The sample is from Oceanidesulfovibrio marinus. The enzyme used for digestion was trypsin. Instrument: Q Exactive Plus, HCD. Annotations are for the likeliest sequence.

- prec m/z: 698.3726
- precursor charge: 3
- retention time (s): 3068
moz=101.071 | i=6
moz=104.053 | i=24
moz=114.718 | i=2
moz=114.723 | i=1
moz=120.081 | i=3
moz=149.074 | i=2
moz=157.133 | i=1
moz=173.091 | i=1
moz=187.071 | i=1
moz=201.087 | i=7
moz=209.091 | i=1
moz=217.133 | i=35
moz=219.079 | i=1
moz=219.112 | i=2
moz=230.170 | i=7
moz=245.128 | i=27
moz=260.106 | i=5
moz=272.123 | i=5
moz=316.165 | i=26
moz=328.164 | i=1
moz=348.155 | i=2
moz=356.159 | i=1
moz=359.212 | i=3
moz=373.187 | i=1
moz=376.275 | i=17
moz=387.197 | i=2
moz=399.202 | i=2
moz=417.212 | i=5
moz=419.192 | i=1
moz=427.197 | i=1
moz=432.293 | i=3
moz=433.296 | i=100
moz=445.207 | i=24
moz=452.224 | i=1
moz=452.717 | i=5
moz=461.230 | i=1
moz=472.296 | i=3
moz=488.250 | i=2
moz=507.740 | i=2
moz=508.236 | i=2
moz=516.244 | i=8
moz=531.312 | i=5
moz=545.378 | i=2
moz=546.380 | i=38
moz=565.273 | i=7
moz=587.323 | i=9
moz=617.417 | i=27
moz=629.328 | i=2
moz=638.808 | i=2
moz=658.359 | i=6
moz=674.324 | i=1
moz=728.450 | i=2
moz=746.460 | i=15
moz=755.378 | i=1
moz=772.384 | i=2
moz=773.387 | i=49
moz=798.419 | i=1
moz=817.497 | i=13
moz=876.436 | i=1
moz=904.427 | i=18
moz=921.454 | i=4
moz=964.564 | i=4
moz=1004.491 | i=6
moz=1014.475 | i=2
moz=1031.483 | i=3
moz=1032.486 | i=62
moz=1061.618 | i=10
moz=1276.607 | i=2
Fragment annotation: {"101.071": "imm Q", "104.053": "imm M", "120.081": "imm F", "173.091": "int AE-CO", "187.071": "int DA", "201.087": "int AE", "217.133": "int PF-CO", "219.112": "int FA", "230.170": "cleaved tag", "245.128": "int PF", "260.106": "int MQ", "272.123": "int AEA", "316.165": "int PFA", "348.155": "int FAE", "359.212": "b1", "373.187": "int QPF", "376.275": "y1", "419.192": "int FAEA", "433.296": "y2", "445.207": "int PFAE", "472.296": "b2", "516.244": "int PFAEA", "531.312": "y8 2+", "546.380": "y3", "587.323": "b3", "617.417": "y4", "629.328": "int PFAEAL", "658.359": "b4", "728.450": "y5-H2O", "746.460": "y5", "755.378": "b5-H2O", "773.387": "b5", "817.497": "y6", "876.436": "a6", "904.427": "b6", "964.564": "y7", "1004.491": "a7", "1014.475": "b7-H2O", "1032.486": "b7", "1061.618": "y8", "1276.607": "b9"}
Candidate sequences:
  [TMT6plex]-EIDADMQPFAEALGK[TMT6plex] - 0.99
Modified residues: a TMT 6/10/11-plex tag on the N-terminus and a TMT 6/10/11-plex tag on K15
Molecular formula: C87[13C]8H151N19[15N]2O29S
Monoisotopic mass: 2092.0916 Da
Matched intensity: 91%
Bond coverage: 14 of 14
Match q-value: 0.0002
Source protein: Uncharacterized protein (DQK91_02315, A0A6P1ZLU3)
Position in protein: 40-54
Species: Oceanidesulfovibrio marinus
Measured neutral mass: 2092.096 Da
Order not shown by the fragments: none